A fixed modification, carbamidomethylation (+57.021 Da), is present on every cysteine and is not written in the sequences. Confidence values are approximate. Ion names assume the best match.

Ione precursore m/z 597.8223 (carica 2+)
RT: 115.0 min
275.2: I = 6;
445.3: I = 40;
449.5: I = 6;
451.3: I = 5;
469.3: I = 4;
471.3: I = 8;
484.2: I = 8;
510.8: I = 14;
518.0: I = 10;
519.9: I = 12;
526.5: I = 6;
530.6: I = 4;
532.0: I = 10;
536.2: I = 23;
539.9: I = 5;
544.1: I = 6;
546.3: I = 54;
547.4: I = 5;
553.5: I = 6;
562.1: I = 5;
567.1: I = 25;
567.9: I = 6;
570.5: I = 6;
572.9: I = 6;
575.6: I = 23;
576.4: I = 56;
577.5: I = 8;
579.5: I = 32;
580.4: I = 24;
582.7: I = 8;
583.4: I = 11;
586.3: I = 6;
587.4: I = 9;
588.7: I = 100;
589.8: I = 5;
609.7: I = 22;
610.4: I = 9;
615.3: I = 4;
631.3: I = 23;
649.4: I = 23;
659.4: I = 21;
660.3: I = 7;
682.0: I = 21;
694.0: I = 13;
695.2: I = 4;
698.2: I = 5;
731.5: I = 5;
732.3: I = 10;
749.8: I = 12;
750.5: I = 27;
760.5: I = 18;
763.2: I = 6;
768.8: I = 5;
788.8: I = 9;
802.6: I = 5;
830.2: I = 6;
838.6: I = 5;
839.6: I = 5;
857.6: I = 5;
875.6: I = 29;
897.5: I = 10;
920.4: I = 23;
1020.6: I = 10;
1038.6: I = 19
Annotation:
275.2	y_2
445.3	y_4
519.9	y_9^2
536.2	b_4
546.3	y_5
547.4	y_5 iso1
588.7	parent-18^2
631.3	b_5-18
649.4	b_5
659.4	y_6
660.3	y_6 iso1
732.3	b_6-18
750.5	b_6
760.5	y_7
875.6	y_8
920.4	b_8
1020.6	y_9-18 or a_9
1038.6	y_9
Putative peptide: [Carbamyl]-LYDTITGIQK [very likely, 90%]
Chemical formula: C53H87N13O18
Monoisotopic mass: 1193.6292 Da
Explained intensity: 49%
Bond coverage: 7 of 9
Protein match: Branched-chain-amino-acid aminotransferase 2 (ilvK, P39576)
Location: 334-343
Order not shown by the fragments: G7-I8, Q9-K10

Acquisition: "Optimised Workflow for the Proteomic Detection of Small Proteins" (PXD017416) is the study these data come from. The sample was taken from Bacillus subtilis subsp. subtilis str. 168. The sample: strain: 168 trp+; material: cells; extract: Lys-C digest; method: LTQ Orbitrap Elite, CID. Peptide fragmentation: CID. The fragment scans are low resolution (about ±0.5 m/z).